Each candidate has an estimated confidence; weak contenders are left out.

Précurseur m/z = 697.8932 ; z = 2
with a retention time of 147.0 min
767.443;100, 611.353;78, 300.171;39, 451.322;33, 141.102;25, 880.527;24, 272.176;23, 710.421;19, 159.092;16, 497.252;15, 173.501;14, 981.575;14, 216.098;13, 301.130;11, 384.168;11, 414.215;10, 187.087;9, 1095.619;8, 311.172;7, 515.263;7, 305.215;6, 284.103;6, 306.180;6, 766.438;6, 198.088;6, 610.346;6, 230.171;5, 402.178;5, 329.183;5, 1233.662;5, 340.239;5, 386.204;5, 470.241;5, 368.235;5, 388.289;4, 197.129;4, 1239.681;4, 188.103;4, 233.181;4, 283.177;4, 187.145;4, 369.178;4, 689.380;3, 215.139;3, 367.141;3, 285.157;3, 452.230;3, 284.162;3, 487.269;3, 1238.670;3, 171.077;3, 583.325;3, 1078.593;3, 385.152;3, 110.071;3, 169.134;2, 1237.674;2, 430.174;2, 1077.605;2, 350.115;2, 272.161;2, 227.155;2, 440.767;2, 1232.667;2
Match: LWNTLGVC[Carbamidomethyl]K[TMTpro] (99%)
Explained intensity: 76%
Bond coverage: 7 of 8
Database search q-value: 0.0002
Protein: Small ribosomal subunit protein RACK1 (Rack1, P68040)
Protein positions: 131-139
Order taken from the database: L1-W2
Marked peaks:
| m/z | ion |
|---|---|
| 451.322 | y1 +K[TMTpro] |
| 611.353 | y2 +C[Carbamidomethyl] |
| 710.421 | y3 +V |
| 767.443 | y4 +G |
| 880.527 | y5 +L |
| 440.767 | y5 2+ |
| 981.575 | y6 +T |
| 1095.619 | y7 +N |
| 300.171 | b2 +LW |
| 414.215 | b3 +N |
| 515.263 | b4 +T |
| 1077.605 | y7-H2O |
| 1078.593 | y7-NH3 |
| 497.252 | b4-H2O |
| 272.176 | a2 |
| 487.269 | a4 |
| 689.380 | precursor-NH3 2+ |
| 187.145 | TL-CO internal |
| 188.103 | NT-CO internal |
| 197.129 | TL-H2O internal |
| 198.088 | NT-H2O internal |
| 215.139 | TL internal |
| 216.098 | NT internal |
| 272.161 | TLG internal |
| 301.130 | WN internal |
| 311.172 | NTL-H2O internal |
| 329.183 | NTL internal |
| 384.168 | WNT-H2O internal |
| 386.204 | NTLG internal |
| 402.178 | WNT internal |
| 159.092 | Imm-W |
| 305.215 | tag ion |

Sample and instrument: The sample material stems from Mus musculus. The protease here was trypsin. Fragment spectra were generated by HCD and measured on Orbitrap Fusion.